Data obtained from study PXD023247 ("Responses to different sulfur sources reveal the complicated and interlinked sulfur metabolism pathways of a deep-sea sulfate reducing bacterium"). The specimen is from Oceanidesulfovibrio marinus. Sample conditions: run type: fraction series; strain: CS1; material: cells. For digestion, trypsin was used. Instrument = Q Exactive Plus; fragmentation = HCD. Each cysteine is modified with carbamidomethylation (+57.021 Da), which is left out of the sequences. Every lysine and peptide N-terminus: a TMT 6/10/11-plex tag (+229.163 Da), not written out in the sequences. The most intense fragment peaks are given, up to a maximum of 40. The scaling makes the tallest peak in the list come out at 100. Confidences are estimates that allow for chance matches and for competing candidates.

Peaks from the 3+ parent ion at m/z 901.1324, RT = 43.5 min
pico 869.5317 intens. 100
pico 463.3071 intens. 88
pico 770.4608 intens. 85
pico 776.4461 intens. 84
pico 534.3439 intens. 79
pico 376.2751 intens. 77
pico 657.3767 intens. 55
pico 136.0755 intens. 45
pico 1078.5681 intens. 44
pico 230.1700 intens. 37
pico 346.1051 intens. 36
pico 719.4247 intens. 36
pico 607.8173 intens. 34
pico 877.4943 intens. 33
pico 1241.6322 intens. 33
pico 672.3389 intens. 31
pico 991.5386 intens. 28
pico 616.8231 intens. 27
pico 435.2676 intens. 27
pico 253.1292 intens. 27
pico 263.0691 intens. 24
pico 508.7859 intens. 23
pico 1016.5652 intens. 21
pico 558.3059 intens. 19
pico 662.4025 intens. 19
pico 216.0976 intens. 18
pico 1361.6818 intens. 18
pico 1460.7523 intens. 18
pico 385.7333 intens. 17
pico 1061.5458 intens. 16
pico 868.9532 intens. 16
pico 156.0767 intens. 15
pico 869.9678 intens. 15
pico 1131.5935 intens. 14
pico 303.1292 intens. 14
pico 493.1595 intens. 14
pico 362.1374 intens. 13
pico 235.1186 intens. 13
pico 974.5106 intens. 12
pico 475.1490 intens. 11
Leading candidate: DVNVLVM(+15.99)DTEVYSNTGGQASK
How sure: confident, 99%
Monoisotopic mass: 2700.3682 Da
Mass error: +2.7 ppm
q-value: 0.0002
Source protein: Pyruvate:ferredoxin oxidoreductase (nifJ, A0ABX6NC80)
Protein positions: 987-1007
Neutral mass: 2700.375 Da
Matched peaks: 136.0755 is Imm-Y, 216.0976 is internal NT, 230.1700 is whole tag, 263.0691 is internal M(+15.99)D, 303.1292 is internal SNT, 362.1374 is internal VM(+15.99)D, 376.2751 is y1, 463.3071 is y2, 493.1595 is internal M(+15.99)DTE, 534.3439 is y3, 558.3059 is b3, 657.3767 is b4, 662.4025 is y4, 719.4247 is y5, 770.4608 is b5, 776.4461 is y6, 869.5317 is b6, 877.4943 is y7, 974.5106 is y8-NH3, 991.5386 is y8, 1016.5652 is b7, 1061.5458 is y9-NH3, 1078.5681 is y9, 1131.5935 is b8, 1241.6322 is y10, 1361.6818 is b10, 1460.7523 is b11